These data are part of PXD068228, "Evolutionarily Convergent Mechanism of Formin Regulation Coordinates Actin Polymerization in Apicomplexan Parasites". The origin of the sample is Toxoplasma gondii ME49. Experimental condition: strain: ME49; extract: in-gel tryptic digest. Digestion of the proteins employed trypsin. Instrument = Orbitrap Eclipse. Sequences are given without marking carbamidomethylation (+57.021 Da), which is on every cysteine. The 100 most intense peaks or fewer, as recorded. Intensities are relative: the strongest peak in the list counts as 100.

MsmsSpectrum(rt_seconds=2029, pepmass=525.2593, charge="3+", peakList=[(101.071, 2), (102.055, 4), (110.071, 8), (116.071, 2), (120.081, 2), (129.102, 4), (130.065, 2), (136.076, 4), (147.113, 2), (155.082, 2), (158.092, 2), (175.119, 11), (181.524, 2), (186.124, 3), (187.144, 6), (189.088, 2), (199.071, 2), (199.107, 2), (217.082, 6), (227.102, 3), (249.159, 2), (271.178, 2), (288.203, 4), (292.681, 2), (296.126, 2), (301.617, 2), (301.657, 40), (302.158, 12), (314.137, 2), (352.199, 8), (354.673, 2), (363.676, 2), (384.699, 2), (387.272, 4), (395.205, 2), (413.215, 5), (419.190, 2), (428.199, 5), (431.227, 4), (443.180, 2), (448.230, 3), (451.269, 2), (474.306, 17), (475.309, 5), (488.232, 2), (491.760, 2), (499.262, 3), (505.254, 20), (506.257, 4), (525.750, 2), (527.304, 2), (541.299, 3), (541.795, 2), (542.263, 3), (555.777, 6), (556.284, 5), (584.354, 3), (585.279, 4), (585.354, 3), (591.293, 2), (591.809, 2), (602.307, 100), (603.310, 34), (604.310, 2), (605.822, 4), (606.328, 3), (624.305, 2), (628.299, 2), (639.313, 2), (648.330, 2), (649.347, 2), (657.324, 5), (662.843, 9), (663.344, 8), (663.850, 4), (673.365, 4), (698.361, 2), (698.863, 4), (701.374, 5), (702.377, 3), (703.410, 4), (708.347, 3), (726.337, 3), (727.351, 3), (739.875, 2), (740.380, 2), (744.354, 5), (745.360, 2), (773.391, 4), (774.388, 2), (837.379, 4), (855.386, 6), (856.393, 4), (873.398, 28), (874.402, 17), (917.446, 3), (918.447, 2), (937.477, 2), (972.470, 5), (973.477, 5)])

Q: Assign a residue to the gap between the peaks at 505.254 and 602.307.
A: The gap is 97.053, which matches proline (P), residue mass 97.053.

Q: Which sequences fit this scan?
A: GKGSTPESEVPGSWR
Assignment confidence: 0.99

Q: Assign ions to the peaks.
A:
  175.12 y1 +R
  448.23 y3 +SW
  505.25 y4 +G
  602.31 y5 +P
  301.66 y5²⁺
  701.37 y6 +V
  917.45 y8 +SE
  506.26 y14³⁺
  186.12 b2 +GK
  431.23 b5 +GST
  657.32 b7 +PE
  744.35 b8 +S
  873.40 b9 +E
  972.47 b10 +V
  158.09 y1-NH3
  488.23 y4-NH3
  585.28 y5-NH3
  413.22 b5-H2O
  639.31 b7-H2O
  726.34 b8-H2O
  363.68 b8-H2O²⁺
  855.39 b9-H2O
  428.20 b9-H2O²⁺
  155.08 internal PG
  189.09 internal ST
  199.07 internal ES-H2O
  199.11 internal TP
  217.08 internal ES
  227.10 internal PE
  296.13 internal PES-H2O
  314.14 internal PES
  443.18 internal PESE
  102.06 immonium E
  302.16 y5²⁺+i
  603.31 y5+i
  604.31 y5+2i
  702.38 y6+i
  745.36 b8+i
  856.39 b9-H2O+i
  874.40 b9+i
  918.45 y8+i
  973.48 b10+i